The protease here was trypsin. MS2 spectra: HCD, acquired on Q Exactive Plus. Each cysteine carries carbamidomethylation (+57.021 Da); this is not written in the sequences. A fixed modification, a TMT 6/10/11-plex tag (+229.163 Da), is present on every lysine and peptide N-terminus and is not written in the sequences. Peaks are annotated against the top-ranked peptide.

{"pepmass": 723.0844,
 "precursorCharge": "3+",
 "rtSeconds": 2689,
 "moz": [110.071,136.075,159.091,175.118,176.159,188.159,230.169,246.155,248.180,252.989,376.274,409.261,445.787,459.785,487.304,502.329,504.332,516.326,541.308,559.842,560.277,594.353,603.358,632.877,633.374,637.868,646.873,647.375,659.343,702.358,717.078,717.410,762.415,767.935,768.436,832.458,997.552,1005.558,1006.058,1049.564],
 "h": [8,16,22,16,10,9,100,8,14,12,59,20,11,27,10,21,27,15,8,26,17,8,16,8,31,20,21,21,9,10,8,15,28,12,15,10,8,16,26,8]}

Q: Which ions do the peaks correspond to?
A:
- y(1) +K, 376.274
- y(2) +Q, 504.332
- y(3) +E, 633.374
- y(4) +E, 762.415
- y(7) +SSL, 1049.564
- b(3)^2 +TKE, 409.261
- b(4)^2 +T, 459.785
- b(5)^2 +L, 516.326
- b(6)^2 +S, 559.842
- b(7)^2 +S, 603.358
- b(8)^2 +S, 646.873
- b(10)^2 +LE, 767.935
- b(11)^2 +E, 832.458
- y(2)-NH3, 487.304
- b(7)-H2O^2, 594.353
- b(8)-H2O^2, 637.868
- p-H2O^3, 717.078
- p-NH3^3, 717.410
- tag ion, 230.169
- b(8)^2 iso1, 647.375
- b(10)^2 iso1, 768.436

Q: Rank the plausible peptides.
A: TKETLSSSLEEQK [secure]

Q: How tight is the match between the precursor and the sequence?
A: Error in ppm: -1.8 (calculated m/z 723.0857).

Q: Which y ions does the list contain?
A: y1, y2, y3, y4 and y7.

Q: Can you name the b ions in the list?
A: b3, b4, b5, b6, b7, b8, b10 and b11.